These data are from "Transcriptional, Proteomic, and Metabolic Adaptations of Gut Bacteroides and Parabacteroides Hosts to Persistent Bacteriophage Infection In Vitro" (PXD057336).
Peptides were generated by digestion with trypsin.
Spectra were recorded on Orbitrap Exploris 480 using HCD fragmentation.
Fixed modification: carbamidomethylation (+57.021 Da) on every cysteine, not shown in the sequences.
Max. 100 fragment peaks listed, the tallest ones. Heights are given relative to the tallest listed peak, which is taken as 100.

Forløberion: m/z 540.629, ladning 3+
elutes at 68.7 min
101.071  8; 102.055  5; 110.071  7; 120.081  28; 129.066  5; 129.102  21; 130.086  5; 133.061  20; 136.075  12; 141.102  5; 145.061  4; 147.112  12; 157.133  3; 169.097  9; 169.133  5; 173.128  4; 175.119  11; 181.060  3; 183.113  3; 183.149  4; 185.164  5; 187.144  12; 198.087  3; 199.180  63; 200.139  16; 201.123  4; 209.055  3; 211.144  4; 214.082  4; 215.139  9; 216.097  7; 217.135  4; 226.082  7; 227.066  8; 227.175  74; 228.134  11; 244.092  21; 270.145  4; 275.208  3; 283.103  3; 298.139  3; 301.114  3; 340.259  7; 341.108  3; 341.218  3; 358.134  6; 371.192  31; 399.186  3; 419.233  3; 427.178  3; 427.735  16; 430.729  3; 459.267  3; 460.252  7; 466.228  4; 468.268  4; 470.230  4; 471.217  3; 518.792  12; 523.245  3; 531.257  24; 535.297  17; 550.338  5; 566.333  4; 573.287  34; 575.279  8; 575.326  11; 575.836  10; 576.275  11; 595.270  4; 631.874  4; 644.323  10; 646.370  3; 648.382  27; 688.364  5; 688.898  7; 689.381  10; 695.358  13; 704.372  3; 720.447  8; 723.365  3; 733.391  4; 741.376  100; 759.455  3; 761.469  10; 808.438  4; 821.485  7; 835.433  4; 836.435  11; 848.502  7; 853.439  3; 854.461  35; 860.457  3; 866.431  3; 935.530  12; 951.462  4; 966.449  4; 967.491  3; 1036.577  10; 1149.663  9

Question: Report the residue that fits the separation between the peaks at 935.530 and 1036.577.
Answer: For a gap of 101.047, the match is threonine (T), with residue mass 101.048.

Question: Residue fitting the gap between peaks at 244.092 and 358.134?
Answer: A difference of 114.042 is observed; it matches asparagine (N), residue mass 114.043.

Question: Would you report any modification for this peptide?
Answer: No, there is none to report.

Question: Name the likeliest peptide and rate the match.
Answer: {"DQNILTNTGLFQKK": "99%"}

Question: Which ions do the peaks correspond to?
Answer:
147.112	y1
275.208	y2
550.338	y4
720.447	y6
821.485	y7
935.530	y8
468.268	y8²⁺
1036.577	y9
518.792	y9²⁺
1149.663	y10
631.874	y11²⁺
688.898	y12²⁺
244.092	b2
358.134	b3
471.217	b4
129.102	y1-H2O
130.086	y1-NH3
459.267	y8-H2O²⁺
566.333	y10-H2O²⁺
226.082	b2-H2O
227.066	b2-NH3
341.108	b3-NH3
216.097	a2
101.071	Q immonium
120.081	F immonium
Looks chimeric with: GSSSLINFVR/2 at m/z 540.30, with b2 145.061, y1 175.119, y4 535.297, y5 648.382, y6 761.469, y7 848.502